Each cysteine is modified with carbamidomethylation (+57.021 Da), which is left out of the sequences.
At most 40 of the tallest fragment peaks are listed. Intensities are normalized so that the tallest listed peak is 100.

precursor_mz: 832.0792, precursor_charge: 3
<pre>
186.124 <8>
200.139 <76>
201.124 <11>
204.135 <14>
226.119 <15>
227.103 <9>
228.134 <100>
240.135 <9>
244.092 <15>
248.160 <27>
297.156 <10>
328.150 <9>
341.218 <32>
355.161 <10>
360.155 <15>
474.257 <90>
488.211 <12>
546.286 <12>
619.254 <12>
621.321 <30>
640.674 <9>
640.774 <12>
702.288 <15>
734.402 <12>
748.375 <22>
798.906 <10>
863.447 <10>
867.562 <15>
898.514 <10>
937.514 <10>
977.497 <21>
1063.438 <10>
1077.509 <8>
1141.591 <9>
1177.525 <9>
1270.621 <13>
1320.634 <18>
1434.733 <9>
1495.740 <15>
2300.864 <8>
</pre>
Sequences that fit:
1) NIIPFDQMTIDDLNEIFPETK selected as M+1	tentative, 45%
2) NIIPFDQ[Deamidated]MTIDDLNEIFPETK	speculative, 35%
Precursor neutral mass: 2493.216 Da (M+1 peak)
Labelled peaks, assuming the first: y2 = 248.160 | y4 = 474.257 | y5 = 621.321 | y6 = 734.402 | y7 = 863.447 | y8 = 977.497 | y11 = 1320.634 | b2 = 228.134 | b3 = 341.218 | b11-H2O = 1270.621 | a2 = 200.139 | internal PE = 227.103 | internal DQ = 244.092 | internal PET = 328.150 | internal PFD = 360.155 | internal PFDQ = 488.211 | internal PFDQM = 619.254

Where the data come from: The sample originates from Mus musculus. The sample: material: brain tryptic digest; dose: 100 ng peptide injected. Protease for the digest: trypsin. Tandem mass spectra were obtained on Q Exactive by means of HCD fragmentation.